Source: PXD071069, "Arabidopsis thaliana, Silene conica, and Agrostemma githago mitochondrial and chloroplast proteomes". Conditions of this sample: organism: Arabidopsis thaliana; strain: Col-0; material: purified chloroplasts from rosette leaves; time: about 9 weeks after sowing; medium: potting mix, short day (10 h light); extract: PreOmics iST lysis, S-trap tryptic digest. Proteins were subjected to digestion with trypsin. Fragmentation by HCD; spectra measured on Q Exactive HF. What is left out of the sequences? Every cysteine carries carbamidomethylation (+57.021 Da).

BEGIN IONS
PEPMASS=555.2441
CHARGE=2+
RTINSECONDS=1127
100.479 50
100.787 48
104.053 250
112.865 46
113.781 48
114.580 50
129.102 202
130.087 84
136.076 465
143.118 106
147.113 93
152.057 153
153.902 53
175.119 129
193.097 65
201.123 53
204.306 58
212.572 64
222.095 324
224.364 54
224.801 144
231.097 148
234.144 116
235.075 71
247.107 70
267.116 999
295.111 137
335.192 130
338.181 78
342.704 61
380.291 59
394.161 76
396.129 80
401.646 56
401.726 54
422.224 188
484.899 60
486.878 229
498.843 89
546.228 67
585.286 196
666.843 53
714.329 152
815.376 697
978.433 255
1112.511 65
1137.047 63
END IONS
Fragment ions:
147.113 → y1 +K
234.144 → y2 +S
335.192 → y3 +T
422.224 → y4 +S
585.286 → y5 +Y
714.329 → y6 +E
815.376 → y7 +T
978.433 → y8 +Y
295.111 → b2 +MY
129.102 → y1-H2O
130.087 → y1-NH3
267.116 → a2
231.097 → internal TE
394.161 → internal YTE
104.053 → M immonium
136.076 → Y immonium
Likeliest peptide: MYTEYSTSK
Certainty: secure, 99%
Modifications: none
Share of listed intensity explained: 62%
Bond coverage: 8 of 8
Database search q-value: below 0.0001
Neutral mass: 1108.474 Da